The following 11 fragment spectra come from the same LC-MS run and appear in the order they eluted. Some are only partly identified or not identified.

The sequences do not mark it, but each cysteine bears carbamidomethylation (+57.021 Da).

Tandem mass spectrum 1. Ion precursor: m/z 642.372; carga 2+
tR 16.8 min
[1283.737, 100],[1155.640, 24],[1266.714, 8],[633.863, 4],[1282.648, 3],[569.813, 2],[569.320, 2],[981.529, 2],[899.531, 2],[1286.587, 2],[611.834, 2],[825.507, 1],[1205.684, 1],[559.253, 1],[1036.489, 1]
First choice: RVEITGPVERK [highly likely]
PTMs: none; Formula: C55H98N18O17; Matched intensity: 71%
Ions assigned: 899.531 = y8 | 981.529 = b9 | 569.320 = b10^2 | 633.863 = precursor-NH3^2 | 1283.737 = precursor

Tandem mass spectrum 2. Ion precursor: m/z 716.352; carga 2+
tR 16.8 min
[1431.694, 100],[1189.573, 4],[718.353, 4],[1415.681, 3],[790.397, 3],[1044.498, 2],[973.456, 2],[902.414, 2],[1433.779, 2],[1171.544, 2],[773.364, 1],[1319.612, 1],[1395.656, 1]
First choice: IEQAAEGLECRR [about even]
Ions assigned: 790.397 = y6 | 1189.573 = y10 | 773.364 = y6-NH3 | 902.414 = y7-NH3 | 973.456 = y8-NH3 | 1044.498 = y9-NH3 | 1171.544 = y10-H2O | 1431.694 = precursor

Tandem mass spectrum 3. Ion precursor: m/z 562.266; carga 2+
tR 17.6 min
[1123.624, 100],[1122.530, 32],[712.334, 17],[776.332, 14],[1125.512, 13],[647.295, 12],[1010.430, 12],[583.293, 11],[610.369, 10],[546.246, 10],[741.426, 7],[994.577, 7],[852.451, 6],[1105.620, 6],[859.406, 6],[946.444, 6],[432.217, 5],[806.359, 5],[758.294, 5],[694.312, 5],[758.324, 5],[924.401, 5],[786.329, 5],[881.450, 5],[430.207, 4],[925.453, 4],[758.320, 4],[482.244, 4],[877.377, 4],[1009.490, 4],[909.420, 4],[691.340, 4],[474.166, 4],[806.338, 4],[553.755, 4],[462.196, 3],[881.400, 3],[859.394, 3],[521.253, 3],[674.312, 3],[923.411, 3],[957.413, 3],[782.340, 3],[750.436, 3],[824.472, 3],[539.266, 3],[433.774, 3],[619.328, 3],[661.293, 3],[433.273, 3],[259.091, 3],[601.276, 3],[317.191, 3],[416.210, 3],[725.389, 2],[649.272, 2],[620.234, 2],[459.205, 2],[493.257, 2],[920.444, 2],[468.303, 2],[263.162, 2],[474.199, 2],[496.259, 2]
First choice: LSFETSM(+15.99)HR [highly likely]
PTMs: oxidation on M7; Formula: C47H74N14O16S; Matched intensity: 23%
Ions assigned: 459.205 = y3 | 546.246 = y4 | 647.295 = y5 | 776.332 = y6 | 923.411 = y7 | 1010.430 = y8 | 482.244 = y4-CH4SO | 583.293 = y5-CH4SO | 712.334 = y6-CH4SO | 758.324 = y6-H2O | 859.406 = y7-CH4SO | 553.755 = precursor-NH3^2

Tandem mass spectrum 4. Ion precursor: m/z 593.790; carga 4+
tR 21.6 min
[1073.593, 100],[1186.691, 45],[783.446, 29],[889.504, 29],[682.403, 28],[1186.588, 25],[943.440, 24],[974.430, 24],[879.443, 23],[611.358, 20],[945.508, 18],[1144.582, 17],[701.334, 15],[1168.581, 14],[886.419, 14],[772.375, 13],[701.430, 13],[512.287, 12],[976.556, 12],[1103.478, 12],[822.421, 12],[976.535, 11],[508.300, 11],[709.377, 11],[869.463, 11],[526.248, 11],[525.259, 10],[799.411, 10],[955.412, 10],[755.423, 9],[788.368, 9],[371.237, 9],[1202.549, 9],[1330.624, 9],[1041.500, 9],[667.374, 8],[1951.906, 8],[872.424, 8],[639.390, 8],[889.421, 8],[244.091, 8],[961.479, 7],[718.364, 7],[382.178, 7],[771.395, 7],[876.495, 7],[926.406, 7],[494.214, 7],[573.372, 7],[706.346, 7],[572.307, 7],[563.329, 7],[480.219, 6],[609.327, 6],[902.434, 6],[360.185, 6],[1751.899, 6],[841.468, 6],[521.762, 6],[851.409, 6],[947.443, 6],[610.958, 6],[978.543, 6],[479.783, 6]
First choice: KVEADCRATLGEVGNAEHM(+15.99)LR [highly likely]
PTMs: oxidation on M19; Formula: C96H162N32O34S2; Matched intensity: 23%
Ions assigned: 572.307 = y4 | 701.334 = y5 | 772.375 = y6 | 886.419 = y7 | 943.440 = y8 | 521.762 = y9^2 | 1144.582 = b10 | 1330.624 = b12 | 371.237 = y3-CH4SO | 508.300 = y4-CH4SO | 822.421 = y7-CH4SO | 879.443 = y8-CH4SO | 926.406 = y8-NH3 | 525.259 = b5-H2O | 526.248 = b5-NH3 | 706.346 = b13-H2O^2

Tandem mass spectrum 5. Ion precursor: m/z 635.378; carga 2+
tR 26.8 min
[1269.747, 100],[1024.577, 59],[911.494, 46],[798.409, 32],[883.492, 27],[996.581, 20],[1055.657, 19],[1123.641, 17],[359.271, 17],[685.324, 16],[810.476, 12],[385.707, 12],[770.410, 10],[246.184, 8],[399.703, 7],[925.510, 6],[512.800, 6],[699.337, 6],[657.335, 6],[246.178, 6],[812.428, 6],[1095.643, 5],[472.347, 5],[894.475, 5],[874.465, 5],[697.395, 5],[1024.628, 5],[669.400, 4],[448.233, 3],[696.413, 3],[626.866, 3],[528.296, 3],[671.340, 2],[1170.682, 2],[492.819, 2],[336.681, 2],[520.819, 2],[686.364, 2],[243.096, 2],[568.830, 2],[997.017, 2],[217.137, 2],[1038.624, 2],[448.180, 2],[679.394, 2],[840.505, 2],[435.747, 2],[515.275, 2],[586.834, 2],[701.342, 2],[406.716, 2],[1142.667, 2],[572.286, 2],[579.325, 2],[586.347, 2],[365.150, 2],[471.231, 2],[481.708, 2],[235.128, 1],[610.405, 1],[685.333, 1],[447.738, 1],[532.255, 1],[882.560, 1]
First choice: VDAERNLLLVK [almost certain]
PTMs: none; Formula: C56H100N16O17; Matched intensity: 77%
Ions assigned: 246.184 = y2 | 359.271 = y3 | 472.347 = y4 | 492.819 = y8^2 | 1055.657 = y9 | 1170.682 = y10 | 685.324 = b6 | 798.409 = b7 | 399.703 = b7^2 | 911.494 = b8 | 1024.577 = b9 | 512.800 = b9^2 | 1123.641 = b10 | 1038.624 = y9-NH3 | 894.475 = b8-NH3 | 447.738 = b8-NH3^2 | 657.335 = a6 | 770.410 = a7 | 883.492 = a8 | 996.581 = a9 | 626.866 = precursor-NH3^2 | 1269.747 = precursor | 471.231 = AERN internal

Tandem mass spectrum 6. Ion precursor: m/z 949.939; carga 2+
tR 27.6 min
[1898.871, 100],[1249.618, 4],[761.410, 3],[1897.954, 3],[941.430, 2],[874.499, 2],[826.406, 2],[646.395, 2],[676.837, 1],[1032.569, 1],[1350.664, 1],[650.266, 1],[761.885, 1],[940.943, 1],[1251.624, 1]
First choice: SCMGLTGCGTIDELRTK [highly likely]
PTMs: only the fixed ones; Formula: C75H131N23O28S3; Matched intensity: 95%
Ions assigned: 646.395 = y5 | 761.410 = y6 | 874.499 = y7 | 1032.569 = y9 | 1249.618 = y11 | 1350.664 = y12 | 826.406 = y15^2 | 650.266 = b6 | 940.943 = precursor-H2O^2 | 941.430 = precursor-NH3^2 | 1898.871 = precursor

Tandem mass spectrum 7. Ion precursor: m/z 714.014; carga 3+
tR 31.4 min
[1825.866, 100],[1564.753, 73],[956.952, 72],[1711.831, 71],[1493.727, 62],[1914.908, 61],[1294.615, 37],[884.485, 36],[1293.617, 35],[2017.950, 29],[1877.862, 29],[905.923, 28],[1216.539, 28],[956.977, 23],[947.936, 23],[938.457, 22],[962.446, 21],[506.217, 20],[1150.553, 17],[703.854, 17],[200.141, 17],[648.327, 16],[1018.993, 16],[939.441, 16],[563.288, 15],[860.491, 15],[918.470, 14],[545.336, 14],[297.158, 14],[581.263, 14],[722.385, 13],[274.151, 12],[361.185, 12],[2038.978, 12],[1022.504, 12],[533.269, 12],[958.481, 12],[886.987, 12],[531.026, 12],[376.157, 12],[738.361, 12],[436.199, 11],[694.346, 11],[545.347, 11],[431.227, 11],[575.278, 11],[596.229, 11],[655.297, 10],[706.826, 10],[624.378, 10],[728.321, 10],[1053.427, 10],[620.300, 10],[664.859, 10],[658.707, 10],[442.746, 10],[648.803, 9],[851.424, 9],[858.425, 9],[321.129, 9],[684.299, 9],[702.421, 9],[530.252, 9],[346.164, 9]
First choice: NLSNFASLGSECTVDRELK [almost certain]
PTMs: only the fixed ones; Formula: C89H146N26O33S; Matched intensity: 43%
Ions assigned: 545.336 = y4 | 860.491 = y7 | 575.278 = y9^2 | 1293.617 = y11 | 703.854 = y12^2 | 1493.727 = y13 | 1564.753 = y14 | 1711.831 = y15 | 1825.866 = y16 | 956.952 = y17^2 | 738.361 = y13-H2O^2 | 947.936 = y17-H2O^2 | 297.158 = b3-H2O | 200.141 = a2 | 1294.615 = y11+i

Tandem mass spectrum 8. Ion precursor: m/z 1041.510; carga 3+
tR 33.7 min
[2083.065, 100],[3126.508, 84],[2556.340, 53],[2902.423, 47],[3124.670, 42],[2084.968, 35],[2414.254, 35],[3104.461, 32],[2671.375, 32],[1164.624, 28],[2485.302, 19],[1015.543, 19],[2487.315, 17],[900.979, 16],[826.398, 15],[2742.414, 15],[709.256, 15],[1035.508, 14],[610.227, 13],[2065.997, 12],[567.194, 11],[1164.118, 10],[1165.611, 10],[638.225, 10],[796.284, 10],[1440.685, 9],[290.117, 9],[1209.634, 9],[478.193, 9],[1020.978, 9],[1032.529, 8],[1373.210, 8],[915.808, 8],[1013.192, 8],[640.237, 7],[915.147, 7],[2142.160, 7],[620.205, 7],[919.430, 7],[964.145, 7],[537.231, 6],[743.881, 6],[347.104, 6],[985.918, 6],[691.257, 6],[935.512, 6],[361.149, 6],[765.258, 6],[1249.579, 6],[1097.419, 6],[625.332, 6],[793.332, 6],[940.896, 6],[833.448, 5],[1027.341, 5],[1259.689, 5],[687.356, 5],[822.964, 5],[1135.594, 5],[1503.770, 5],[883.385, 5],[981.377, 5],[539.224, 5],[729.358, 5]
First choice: GYCADAASGQLDLNNPLIKHDLENPTAPK [highly likely]
PTMs: only the fixed ones; Formula: C134H212N38O46S; Matched intensity: 39%
Ions assigned: 625.332 = y11^2 | 900.979 = y16^2 | 2142.160 = y19 | 1135.594 = y20^2 | 1164.118 = y21^2 | 2414.254 = y22 | 2485.302 = y23 | 2556.340 = y24 | 2671.375 = y25 | 2742.414 = y26 | 2902.423 = y27 | 567.194 = b5 | 638.225 = b6 | 709.256 = b7 | 796.284 = b8 | 981.377 = b10 | 620.205 = b6-H2O | 691.257 = b7-H2O | 610.227 = a6 | 1035.508 = precursor-H2O^3 | 347.104 = CAD internal | 1164.624 = y21^2+i

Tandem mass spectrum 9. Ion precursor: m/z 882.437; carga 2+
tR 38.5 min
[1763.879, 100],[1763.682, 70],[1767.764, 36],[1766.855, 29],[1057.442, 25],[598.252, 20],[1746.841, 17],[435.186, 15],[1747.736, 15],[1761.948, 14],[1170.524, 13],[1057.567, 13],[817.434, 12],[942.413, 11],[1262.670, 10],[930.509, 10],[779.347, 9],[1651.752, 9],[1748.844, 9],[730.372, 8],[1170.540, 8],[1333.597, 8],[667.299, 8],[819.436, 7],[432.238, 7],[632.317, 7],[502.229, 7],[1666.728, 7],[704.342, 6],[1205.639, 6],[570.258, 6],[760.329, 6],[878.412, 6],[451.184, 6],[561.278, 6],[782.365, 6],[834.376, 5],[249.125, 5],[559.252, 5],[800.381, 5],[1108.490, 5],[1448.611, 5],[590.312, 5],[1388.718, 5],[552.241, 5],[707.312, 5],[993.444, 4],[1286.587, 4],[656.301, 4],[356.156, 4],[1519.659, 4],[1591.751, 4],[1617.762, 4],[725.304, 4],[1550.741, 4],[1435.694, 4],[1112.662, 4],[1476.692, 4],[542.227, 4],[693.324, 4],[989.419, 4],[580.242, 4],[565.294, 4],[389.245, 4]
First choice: SGSAAQGFQLLDEAELK [highly likely]
PTMs: none; Formula: C76H122N20O28; Matched intensity: 27%
Ions assigned: 389.245 = y3 | 704.342 = y6 | 817.434 = y7 | 930.509 = y8 | 1205.639 = y10 | 1262.670 = y11 | 502.229 = b6 | 559.252 = b7 | 834.376 = b9 | 1617.762 = b16 | 356.156 = b5-H2O | 542.227 = b7-NH3 | 1286.587 = b13-H2O | 1763.879 = precursor

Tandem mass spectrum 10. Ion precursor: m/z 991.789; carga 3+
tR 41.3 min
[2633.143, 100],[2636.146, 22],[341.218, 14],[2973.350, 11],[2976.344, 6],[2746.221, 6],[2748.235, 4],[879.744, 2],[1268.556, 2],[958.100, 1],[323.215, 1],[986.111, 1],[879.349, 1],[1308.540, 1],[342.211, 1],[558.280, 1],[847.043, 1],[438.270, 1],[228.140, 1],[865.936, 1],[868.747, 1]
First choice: NLIPPTMWGYNDDVQDYTYDPEKAK [about even]
Ions assigned: 1268.556 = y21^2 | 2633.143 = y22 | 2746.221 = y23 | 341.218 = b3 | 438.270 = b4 | 986.111 = precursor-NH3^3 | 2973.350 = precursor

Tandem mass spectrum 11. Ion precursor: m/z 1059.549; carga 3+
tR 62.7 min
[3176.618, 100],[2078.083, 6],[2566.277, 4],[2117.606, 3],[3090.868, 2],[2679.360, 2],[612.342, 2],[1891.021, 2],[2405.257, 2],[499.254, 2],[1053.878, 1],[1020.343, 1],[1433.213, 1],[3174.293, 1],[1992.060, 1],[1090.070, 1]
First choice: AGLADAICDLVSTGATLEANGLREVEVIYR [about even]
Ions assigned: 2078.083 = y19 | 2405.257 = y22 | 499.254 = b6 | 612.342 = b7 | 1053.878 = precursor-NH3^3 | 3176.618 = precursor

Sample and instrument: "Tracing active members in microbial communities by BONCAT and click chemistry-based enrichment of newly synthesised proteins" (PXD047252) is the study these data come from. The study's record names Saccharomyces cerevisiae and Escherichia coli str. K-12 substr. W3110. The sample: extract: newly synthesised protein eluate (amino acid-blocked streptavidin beads). The sample was digested using trypsin. The mass spectrometer used for acquisition was Bruker Daltonics timsTOF series.